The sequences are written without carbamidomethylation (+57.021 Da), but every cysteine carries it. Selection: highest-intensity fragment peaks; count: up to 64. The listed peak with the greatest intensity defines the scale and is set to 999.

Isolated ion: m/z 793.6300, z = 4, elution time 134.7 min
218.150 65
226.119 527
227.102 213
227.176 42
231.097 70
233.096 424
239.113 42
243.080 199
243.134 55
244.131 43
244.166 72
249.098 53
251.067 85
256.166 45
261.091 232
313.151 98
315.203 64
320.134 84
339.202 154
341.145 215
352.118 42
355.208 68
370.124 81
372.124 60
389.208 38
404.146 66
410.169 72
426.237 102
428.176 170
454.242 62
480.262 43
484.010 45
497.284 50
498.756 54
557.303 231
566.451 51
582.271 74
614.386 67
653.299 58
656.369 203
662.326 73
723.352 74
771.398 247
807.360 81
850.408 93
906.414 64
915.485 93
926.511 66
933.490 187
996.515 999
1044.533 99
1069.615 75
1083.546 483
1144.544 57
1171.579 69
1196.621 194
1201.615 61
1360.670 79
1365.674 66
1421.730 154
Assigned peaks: 218.150 is y2; 226.119 is int QP; 227.102 is int EP; 233.096 is a2; 239.113 is int HT; 243.080 is b2-H2O; 261.091 is b2; 313.151 is int SPQ; 339.202 is int PQL; 341.145 is int QPN(deam); 355.208 is y3; 372.124 is b3-H2O; 426.237 is int SPQL; 428.176 is int SPQD; 454.242 is int PLGW; 498.756 is y9++; 557.303 is y5; 582.271 is b5-H2O; 653.299 is b11-NH3++; 656.369 is y6; 771.398 is y7; 996.515 is y9; 1083.546 is y10; 1196.621 is y11; 1421.730 is y13
Best hit: EMEPLGWIHTQPN(deam)ESPQLSPQDVTTHAK
Match probability: 0.45
Lower-ranked matches: EMEPLGWIHTQ(deam)PNESPQLSPQDVTTHAK 0.35; EMEPLGWIHTQPNESPQLSPQDVTTHAK at M+1 0.05
From protein: Pre-mRNA-processing-splicing factor 8 (PRPF8, Q6P2Q9) | Location: 2171-2198 | Measured neutral mass: 3170.491 Da

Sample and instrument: Organism: Homo sapiens. Recorded for this sample: material: colon mucosa biopsy (sigmoid); clinical group: healthy control; method: nanoLC C18, Q Exactive Plus, positive DDA, label-free. The protease used was trypsin. Spectra were acquired by HCD fragmentation.